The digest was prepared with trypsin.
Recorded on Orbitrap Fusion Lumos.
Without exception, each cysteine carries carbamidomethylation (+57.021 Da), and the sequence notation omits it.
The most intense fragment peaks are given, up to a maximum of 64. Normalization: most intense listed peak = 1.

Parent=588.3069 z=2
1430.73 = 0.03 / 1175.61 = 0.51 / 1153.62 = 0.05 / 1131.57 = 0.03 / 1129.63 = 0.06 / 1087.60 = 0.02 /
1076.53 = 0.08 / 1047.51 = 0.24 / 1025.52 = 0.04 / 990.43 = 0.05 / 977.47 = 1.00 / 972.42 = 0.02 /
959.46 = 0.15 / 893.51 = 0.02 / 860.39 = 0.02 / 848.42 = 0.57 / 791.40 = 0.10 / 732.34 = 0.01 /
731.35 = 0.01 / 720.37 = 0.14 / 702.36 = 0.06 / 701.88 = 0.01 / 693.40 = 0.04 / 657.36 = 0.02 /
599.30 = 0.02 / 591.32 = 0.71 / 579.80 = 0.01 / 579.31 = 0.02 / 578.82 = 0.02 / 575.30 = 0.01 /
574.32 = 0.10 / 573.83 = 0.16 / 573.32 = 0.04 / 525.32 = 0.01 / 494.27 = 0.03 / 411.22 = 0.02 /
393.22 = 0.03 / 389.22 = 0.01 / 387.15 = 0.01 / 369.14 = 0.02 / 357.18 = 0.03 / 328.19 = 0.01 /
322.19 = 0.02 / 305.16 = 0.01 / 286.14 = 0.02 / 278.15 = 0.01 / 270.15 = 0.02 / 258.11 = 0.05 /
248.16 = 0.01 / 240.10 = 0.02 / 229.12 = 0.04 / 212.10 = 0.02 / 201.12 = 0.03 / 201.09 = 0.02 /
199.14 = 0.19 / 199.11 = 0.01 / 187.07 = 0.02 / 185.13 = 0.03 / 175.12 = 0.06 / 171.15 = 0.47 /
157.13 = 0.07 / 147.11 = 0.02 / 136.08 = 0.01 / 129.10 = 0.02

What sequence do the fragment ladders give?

In neutral form, the 2+ precursor at m/z 588.3069 has a mass of 1174.599 Da.

y ladder (C-terminus first), start = water + proton (19.018):
y1 175.12: +156.10 = R
y2 322.19: +147.07 = F
y3 393.22: +71.03 = A
y4 494.27: +101.05 = T
y5 591.32: +97.05 = P
y6 720.37: +129.05 = E
y7 791.40: +71.03 = A
y8 848.42: +57.02 = G
y9 977.47: +129.05 = E
y10 1076.53: +99.06 = V
From the last y ion to the whole peptide (MH+): 99.08 = V

With a proton (1.007) as the starting point, the b ladder from the N-terminus reads:
b2 199.14: +198.13 = tentatively V + V
b3 328.19: +129.05 = E

The sequence assigned to this spectrum is VVEGAEPTAFR, and its computed mass is 1174.598 Da.

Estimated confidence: 0.99
Fragment ions:
a2 171.15
y1 175.12
internal-EG 187.07
internal-PT 199.11
b2 199.14
internal-AE 201.09
internal-VE-CO 201.12
internal-VE 229.12
internal-EGA-H2O 240.10
internal-EGA 258.11
internal-PTA 270.15
internal-VEG 286.14
y2-NH3 305.16
y2 322.19
b3 328.19
internal-VEGA 357.18
internal-EGAE 387.15
y3 393.22
y4 494.27
y5-H2O 573.32
prec-NH3^2 579.80
y5 591.32
y6-H2O 702.36
y6 720.37
y7 791.40
y8 848.42
y9-H2O 959.46
y9 977.47
y10 1076.53
prec 1175.61